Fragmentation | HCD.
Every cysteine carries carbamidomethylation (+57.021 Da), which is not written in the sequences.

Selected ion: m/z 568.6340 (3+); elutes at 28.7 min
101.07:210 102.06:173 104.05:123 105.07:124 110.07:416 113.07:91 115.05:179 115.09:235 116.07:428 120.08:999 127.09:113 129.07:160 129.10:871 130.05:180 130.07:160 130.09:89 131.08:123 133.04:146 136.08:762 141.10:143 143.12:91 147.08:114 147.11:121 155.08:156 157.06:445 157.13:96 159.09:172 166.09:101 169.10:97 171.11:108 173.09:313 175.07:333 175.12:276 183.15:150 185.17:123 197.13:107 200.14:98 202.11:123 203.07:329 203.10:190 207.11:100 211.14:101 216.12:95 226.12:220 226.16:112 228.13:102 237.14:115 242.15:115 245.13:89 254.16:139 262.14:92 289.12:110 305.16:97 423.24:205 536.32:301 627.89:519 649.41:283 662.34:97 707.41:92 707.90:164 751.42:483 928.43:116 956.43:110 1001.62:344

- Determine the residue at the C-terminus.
  Residue: arginine (R).

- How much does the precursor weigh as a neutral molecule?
  1702.880 Da; that is (m/z − 1.00728) times 3.

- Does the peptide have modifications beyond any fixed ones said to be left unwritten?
  No, none.

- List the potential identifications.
    SDSCPRPGVVLLTFR (90%)

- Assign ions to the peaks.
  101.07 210 ?
102.06 173 ?
104.05 123 ?
105.07 124 ?
110.07 416 ?
113.07 91 ?
115.05 179 ?
115.09 235 ?
116.07 428 ?
120.08 999 Imm-F
127.09 113 ?
129.07 160 ?
129.10 871 ?
130.05 180 ?
130.07 160 ?
130.09 89 ?
131.08 123 ?
133.04 146 Imm-C(cam)
136.08 762 ?
141.10 143 ?
143.12 91 ?
147.08 114 ?
147.11 121 ?
155.08 156 ?
157.06 445 ?
157.13 96 ?
159.09 172 ?
166.09 101 ?
169.10 97 ?
171.11 108 ?
173.09 313 ?
175.07 333 a2
175.12 276 y1
183.15 150 ?
185.17 123 ?
197.13 107 ?
200.14 98 ?
202.11 123 ?
203.07 329 b2
203.10 190 ?
207.11 100 ?
211.14 101 ?
216.12 95 ?
226.12 220 ?
226.16 112 ?
228.13 102 ?
237.14 115 ?
242.15 115 ?
245.13 89 ?
254.16 139 ?
262.14 92 ?
289.12 110 ?
305.16 97 y2-NH3
423.24 205 y3
536.32 301 y4
627.89 519 y11 2+
649.41 283 y5
662.34 97 ?
707.41 92 ?
707.90 164 y12 2+
751.42 483 y13 2+
928.43 116 a9
956.43 110 b9
1001.62 344 y9

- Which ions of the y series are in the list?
  y1, y3, y4, y5, y9, y11, y12 and y13.

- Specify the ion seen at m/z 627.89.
  The ion y11 2+ accounts for m/z 627.89: the last 11 residues (PRPGVVLLTFR), charge 2+.